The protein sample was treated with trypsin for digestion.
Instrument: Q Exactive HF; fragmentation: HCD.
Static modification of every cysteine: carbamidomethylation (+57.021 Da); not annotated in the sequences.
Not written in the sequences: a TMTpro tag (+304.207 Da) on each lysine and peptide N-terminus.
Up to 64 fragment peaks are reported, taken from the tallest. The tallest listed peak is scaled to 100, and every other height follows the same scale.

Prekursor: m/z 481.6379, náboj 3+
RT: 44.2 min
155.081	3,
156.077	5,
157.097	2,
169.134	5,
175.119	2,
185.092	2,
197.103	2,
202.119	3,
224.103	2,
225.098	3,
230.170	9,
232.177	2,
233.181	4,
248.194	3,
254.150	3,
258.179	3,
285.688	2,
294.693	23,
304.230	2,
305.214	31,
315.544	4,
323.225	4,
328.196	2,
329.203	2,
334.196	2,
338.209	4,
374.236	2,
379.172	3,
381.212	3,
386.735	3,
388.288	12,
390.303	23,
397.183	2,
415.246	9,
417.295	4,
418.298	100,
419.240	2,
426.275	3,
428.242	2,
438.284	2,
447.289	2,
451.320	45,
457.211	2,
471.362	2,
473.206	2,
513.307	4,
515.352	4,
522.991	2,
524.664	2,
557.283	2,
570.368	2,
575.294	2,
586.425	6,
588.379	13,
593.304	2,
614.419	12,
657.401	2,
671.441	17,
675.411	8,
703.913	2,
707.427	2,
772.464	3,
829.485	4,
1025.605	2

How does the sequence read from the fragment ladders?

The precursor, m/z 481.6379 with charge state 3+, has neutral mass 1441.892 Da.

y ladder (C-terminus first), start = water + proton (19.018):
y1 451.320: +432.302 = K(+304.21)
y2 588.379: +137.059 = H
y3 675.411: +87.032 = S
y4 772.464: +97.053 = P
y5 829.485: +57.021 = G
y7 1025.605: +196.120 = a gap that may be P + V (this step gives no order)
From the end of the y ladder to the whole peptide (MH+): 417.29 = L/I with the terminal +304.21

For the b series, read from the N-terminus and start from a proton (1.007):
b1 418.298: +417.291 = L/I with the terminal +304.21
b2 515.352: +97.054 = P
b3 614.419: +99.067 = V
b4 671.441: +57.022 = G

Matched peptide: LPVGPSHK. Calculated mass: 1441.890 Da. The ladders do not distinguish L from I.

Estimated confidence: very strong, 99%
Peak assignments:
155.08 internal GP
157.10 internal VG
185.09 internal PS
197.10 internal SH-CO
225.10 internal SH
254.15 internal PVG
294.69 y2^2
305.21 tag ion
329.20 y3-H2O^2
338.21 y3^2
379.17 internal GPSH
386.74 y4^2
390.30 a1
415.25 y5^2
418.30 b1
451.32 y1
513.31 y7^2
515.35 b2
570.37 y2-H2O
575.29 internal PVGPSH
586.43 a3
588.38 y2
614.42 b3
657.40 y3-H2O
671.44 b4
675.41 y3
772.46 y4
829.49 y5
1025.61 y7